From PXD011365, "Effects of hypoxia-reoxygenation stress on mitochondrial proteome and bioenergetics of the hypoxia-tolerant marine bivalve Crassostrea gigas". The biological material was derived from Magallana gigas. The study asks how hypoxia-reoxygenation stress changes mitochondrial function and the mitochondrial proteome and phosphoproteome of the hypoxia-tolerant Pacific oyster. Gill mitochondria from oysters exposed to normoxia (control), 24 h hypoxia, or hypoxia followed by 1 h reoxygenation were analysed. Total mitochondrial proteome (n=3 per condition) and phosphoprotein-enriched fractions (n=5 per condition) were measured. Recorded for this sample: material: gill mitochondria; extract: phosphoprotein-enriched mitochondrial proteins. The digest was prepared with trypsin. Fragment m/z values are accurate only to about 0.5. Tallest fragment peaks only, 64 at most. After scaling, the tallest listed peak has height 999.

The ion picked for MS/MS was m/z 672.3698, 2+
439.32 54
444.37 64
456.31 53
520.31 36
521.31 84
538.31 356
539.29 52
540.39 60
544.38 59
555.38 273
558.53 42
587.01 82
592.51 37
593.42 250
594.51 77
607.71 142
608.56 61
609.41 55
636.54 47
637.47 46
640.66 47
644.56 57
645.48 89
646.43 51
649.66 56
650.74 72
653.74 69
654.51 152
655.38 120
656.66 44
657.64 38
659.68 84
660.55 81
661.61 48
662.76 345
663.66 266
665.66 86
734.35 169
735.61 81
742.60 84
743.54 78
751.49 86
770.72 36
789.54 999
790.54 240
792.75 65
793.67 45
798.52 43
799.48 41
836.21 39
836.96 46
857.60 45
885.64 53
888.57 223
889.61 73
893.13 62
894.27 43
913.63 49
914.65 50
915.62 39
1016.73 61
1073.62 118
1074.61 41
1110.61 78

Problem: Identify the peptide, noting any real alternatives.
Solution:
  GNVGQVPVPYVSK, probability 0.99

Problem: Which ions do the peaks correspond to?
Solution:
m/z 439.32: b5-NH3+
m/z 456.31: b5+
m/z 538.31: b6-NH3+
m/z 539.29: b6-NH3+ M+1
m/z 555.38: b6+
m/z 587.01: y11++
m/z 593.42: y5+
m/z 594.51: y5+ M+1
m/z 751.49: b8+
m/z 789.54: y7+
m/z 790.54: y7+ M+1
m/z 888.57: y8+
m/z 889.61: y8+ M+1
m/z 1016.73: y9+
m/z 1073.62: y10+
m/z 1074.61: y10+ M+1
m/z 1110.61: b11+